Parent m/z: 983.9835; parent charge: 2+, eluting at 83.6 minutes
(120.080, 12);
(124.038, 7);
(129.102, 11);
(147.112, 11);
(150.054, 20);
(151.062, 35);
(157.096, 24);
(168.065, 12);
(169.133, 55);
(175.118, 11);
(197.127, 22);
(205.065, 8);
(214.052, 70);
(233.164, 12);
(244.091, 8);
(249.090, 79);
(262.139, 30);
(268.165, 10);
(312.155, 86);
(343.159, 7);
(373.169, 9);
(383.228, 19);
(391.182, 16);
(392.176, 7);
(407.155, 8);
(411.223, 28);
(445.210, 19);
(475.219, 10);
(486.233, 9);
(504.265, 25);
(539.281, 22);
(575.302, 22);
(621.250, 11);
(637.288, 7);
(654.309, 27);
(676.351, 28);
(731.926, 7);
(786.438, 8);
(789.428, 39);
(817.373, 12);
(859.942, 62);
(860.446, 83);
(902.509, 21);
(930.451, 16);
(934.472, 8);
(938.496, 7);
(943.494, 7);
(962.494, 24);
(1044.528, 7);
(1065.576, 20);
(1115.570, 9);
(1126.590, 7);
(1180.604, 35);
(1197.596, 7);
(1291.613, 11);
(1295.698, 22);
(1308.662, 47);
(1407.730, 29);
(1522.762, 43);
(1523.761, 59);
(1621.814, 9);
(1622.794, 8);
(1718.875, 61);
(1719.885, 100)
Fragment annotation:
147.112,y1
262.139,y2
391.182,y3
504.265,y4
575.302,y5
676.351,y6
789.428,y7
902.509,y8
1065.576,y9
1180.604,y10
1308.662,y11
1407.730,y12
1522.762,y13
1621.814,y14
1718.875,y15
859.942,y15 2+
249.090,b2
445.210,b4
1291.613,b11
129.102,y1-H2O
373.169,y3-H2O
312.155,PVD internal
343.159,DVQ internal
392.176,DYI internal
407.155,QDY internal
411.223,PVDV internal
539.281,PVDVQ internal
654.309,PVDVQD internal
860.446,y15 2+ 13C
1523.761,y13 13C
1719.885,y15 13C
Peptide: TM[Oxidation]PVDVQDYILTALQ[Deamidated]DK
Est. probability: 99%
Modified residues: oxidation on M2 and deamidation on Q15
Calculated mass: 1965.9605 Da
Explained intensity: 67%
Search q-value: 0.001

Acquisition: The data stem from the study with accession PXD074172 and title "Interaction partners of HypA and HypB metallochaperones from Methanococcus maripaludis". The sample was obtained from Methanococcus maripaludis. Sample conditions: material: Strep-Tactin affinity-purified protein complexes. Proteolysis was carried out with trypsin. The instrument in this experiment was Orbitrap Fusion Lumos.